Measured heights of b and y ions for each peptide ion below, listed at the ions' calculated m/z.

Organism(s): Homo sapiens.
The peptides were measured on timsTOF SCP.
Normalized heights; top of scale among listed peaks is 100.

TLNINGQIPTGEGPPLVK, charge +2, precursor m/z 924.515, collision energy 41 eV
329.182:100[b3] 442.266:84[b4]
456.318:56[y4] 553.371:55[y5]
610.392:60[y6] 796.456:47[y8]
994.557:41[y10] 1107.641:48[y11]

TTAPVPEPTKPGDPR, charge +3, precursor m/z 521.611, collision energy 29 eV
272.172:100[y2] 470.261:43[b5]
541.273:47[y5] 547.285:86[y10(2+)]
645.346:46[y12(2+)] 680.865:41[y13(2+)]
696.356:34[b7] 770.416:29[y7]
867.468:28[y8] 1093.564:46[y10]

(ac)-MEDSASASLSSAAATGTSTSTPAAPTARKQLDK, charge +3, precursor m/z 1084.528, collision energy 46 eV
303.101:89[b2] 418.128:92[b3]
505.160:49[b4] 528.812:100[y9(2+)]
576.197:47[b5] 915.489:49[y18(2+)]
1037.050:99[y21(2+)] 1072.569:83[y22(2+)]
1116.085:84[y23(2+)] 1216.143:72[y25(2+)]

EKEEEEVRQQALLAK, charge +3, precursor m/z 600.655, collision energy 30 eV
218.150:67[y2] 331.234:49[y3]
513.825:65[y9(2+)] 515.355:51[y5]
516.230:40[b4] 578.346:100[y10(2+)]
579.275:62[b9(2+)] 642.867:68[y11(2+)]
643.305:82[b10(2+)] 645.273:38[b5]
678.823:81[b11(2+)] 707.388:74[y12(2+)]
771.910:71[y13(2+)] 774.315:95[b6]
791.907:57[b13(2+)] 827.426:62[b14(2+)]

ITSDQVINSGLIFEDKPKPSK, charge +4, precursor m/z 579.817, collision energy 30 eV
331.198:72[y3] 538.293:75[y9(2+)]
545.257:65[b5] 556.345:39[y5]
594.835:62[y10(2+)] 644.325:90[b6]
684.440:38[y6] 723.404:98[y13(2+)]
780.425:100[y14(2+)] 799.467:54[y7]
836.967:89[y15(2+)] 871.452:71[b8]
928.510:43[y8] 1075.578:55[y9]
1188.662:54[y10]

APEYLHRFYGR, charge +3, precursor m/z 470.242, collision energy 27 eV
298.140:62[b3] 349.690:63[y5(2+)]
418.220:62[y6(2+)] 434.227:42[b7(2+)]
474.762:100[y7(2+)] 542.272:31[y4]
556.293:83[y8(2+)] 620.815:89[y9(2+)]
669.341:68[y10(2+)]